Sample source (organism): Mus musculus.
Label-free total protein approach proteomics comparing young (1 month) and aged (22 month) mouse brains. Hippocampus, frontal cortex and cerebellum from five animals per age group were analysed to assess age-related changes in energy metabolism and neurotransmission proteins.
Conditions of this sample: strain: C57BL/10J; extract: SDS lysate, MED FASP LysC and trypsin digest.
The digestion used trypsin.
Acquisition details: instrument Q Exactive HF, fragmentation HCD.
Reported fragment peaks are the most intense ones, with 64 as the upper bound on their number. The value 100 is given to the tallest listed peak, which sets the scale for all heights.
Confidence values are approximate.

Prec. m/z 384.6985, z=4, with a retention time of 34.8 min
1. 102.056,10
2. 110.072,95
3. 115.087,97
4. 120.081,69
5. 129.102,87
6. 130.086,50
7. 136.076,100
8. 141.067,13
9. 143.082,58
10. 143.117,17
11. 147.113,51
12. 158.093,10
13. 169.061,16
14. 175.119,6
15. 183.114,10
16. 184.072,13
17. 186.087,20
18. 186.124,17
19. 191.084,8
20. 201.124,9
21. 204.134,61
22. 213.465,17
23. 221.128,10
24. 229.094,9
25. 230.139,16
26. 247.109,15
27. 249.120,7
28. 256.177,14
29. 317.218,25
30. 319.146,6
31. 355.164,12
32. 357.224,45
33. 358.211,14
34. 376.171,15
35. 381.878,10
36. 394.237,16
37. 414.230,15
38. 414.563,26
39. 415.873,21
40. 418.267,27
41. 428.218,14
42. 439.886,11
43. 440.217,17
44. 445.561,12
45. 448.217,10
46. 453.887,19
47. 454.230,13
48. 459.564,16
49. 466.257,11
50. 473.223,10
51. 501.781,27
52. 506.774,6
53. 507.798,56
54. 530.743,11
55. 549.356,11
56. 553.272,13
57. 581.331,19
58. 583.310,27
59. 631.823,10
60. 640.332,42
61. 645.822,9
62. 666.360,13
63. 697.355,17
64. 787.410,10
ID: AANNYARGHYTIGK, 0.99
Molecular formula: C67H102N22O20; Calculated monoisotopic mass: 1534.7641 Da; Error: +0.5 ppm; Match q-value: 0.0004; Precursor neutral mass: 1534.765 Da
Marked peaks: imm H at 110.072, a2+ at 115.087, y1-H2O+ at 129.102, y1-NH3+ at 130.086, imm Y at 136.076, b2+ at 143.082, y1+ at 147.113, int AN-CO at 158.093, int AN at 186.087, y2-H2O+ at 186.124, y4-NH3++ at 201.124, y2+ at 204.134, int NN at 229.094, y3+ at 317.218, y4+ at 418.267, y8++ at 466.257, y9++ at 501.781, y5+ at 581.331, y10++ at 583.310, y11-NH3++ at 631.823, y11++ at 640.332, y12++ at 697.355